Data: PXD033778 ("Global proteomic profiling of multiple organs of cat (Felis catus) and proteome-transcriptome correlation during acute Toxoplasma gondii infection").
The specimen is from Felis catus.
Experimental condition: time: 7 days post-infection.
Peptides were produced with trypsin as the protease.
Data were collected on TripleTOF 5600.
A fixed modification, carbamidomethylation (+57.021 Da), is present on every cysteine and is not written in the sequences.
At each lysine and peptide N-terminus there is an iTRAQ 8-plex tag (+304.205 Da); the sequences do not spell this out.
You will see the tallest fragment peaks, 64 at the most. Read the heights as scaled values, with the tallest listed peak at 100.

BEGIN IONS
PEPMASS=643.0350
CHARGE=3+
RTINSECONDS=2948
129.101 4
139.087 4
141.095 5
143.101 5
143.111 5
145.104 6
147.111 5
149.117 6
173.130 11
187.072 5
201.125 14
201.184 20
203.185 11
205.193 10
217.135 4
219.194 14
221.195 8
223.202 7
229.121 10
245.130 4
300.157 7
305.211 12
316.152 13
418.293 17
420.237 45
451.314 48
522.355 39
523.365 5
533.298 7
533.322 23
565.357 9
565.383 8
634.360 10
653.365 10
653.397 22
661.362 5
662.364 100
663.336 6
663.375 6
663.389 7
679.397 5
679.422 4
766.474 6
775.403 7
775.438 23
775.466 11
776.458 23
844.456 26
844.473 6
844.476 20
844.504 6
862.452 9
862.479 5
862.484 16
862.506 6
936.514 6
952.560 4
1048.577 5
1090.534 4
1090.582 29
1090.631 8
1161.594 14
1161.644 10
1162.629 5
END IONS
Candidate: DLEISIDALMAK
How sure: 99%
PTMs: only the fixed ones
Elemental formula: C71[13C]14H147N19[15N]2O26S
Precursor mass error: -6.5 ppm
Matched intensity: 54%
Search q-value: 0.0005
From protein: Unconventional myosin-VI (MYO6, A0ABI7XDY8)
Neutral mass: 1926.083 Da
Stretches of unproven order: none
Identified fragments:
m/z 187.072: internal DA
m/z 201.125: internal IS
m/z 217.135: internal LM-CO
m/z 245.130: internal LM
m/z 300.157: internal IDA
m/z 305.211: tag ion
m/z 316.152: internal SID
m/z 420.237: b1
m/z 451.314: y1
m/z 522.355: y2
m/z 533.322: b2
m/z 634.360: a3
m/z 653.397: y3
m/z 662.364: b3
m/z 766.474: y4
m/z 775.438: b4
m/z 844.473: b5-H2O
m/z 862.484: b5
m/z 952.560: y6
m/z 1090.582: b7
m/z 1161.644: b8